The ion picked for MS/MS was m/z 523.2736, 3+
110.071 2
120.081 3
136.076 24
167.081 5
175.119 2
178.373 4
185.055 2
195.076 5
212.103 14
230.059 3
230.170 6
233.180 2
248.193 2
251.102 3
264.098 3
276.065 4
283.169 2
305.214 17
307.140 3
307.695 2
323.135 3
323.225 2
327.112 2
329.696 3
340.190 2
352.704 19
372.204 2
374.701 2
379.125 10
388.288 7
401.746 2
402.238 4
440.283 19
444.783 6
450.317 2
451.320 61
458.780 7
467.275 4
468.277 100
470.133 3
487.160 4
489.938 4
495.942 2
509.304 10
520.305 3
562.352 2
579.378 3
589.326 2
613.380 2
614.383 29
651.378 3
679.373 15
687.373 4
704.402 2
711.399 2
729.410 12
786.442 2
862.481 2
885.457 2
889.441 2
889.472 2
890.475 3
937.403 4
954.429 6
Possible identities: {"[+304.2071]-YPNC[+57.0215]DYK[+304.2071]": 0.99}
Mods: a TMTpro tag on the N-terminus, carbamidomethylation on C4 and a TMTpro tag on K7
Chemical formula: C58[13C]14H108N12[15N]4O20S
Theoretical neutral mass: 1566.7998 Da
Matched intensity: 65%
Bond coverage: 5 of 6
Observed mass: 1566.799 Da
Order taken from the database: P2-N3
Marked peaks:
468.277,b1
451.320,y1
614.383,y2
136.076,imm Y
440.283,a1
305.214,tag ion
679.373,b3
212.103,PN internal
729.410,y3
954.429,b5
276.065,C[+57.0215]D internal
487.160,PNC[+57.0215]D internal
937.403,b5-NH3
651.378,a3
711.399,y3-H2O
889.441,y4
307.695,y2++

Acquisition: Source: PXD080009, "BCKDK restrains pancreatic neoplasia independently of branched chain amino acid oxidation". The sample was sourced from Mus musculus. Conditions of this sample: material: pancreas tissue; extract: phosphopeptide enrichment (Fe-NTA). Digest: trypsin. Measured on Orbitrap Fusion Lumos (HCD).